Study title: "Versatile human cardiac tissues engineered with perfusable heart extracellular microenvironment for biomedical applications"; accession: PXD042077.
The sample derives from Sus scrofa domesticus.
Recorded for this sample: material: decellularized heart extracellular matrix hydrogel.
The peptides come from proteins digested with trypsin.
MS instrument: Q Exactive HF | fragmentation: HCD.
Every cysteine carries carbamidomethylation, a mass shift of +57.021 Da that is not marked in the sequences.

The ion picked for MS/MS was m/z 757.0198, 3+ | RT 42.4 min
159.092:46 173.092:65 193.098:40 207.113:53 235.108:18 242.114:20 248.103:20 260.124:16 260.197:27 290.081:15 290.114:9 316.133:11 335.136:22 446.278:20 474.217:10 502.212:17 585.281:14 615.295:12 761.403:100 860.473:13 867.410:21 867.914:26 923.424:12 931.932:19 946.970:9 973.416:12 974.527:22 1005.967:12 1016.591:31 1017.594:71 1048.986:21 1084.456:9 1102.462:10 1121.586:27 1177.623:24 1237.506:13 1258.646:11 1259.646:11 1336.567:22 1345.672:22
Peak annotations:
260.197 y2
446.278 y3
761.403 y6
860.473 y7
974.527 y8
1121.586 y9
1258.646 y10
1345.672 y11
867.410 y14++
931.932 y15++
1048.986 y17++
173.092 b2
260.124 b3
923.424 y15-NH3++
242.114 b3-H2O
207.113 SF-CO internal
235.108 SF internal
290.081 EC internal
316.133 PSM internal
502.212 PSMW internal
615.295 PSMWL internal
159.092 immonium W
867.914 y14++ isotope
1259.646 y10 isotope
Putative peptide: TASFECEVSHFNVPSMWLK
Certainty: 99%
Also possible: none found
Calculated mass: 2268.0344 Da
Precursor error: +1.4 ppm
Intensity explained: 65%
Backbone bonds with an ion: 12 of 18
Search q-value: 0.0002
Residues the ladder does not order: T1-A2, C6-V8, P14-M16, L18-K19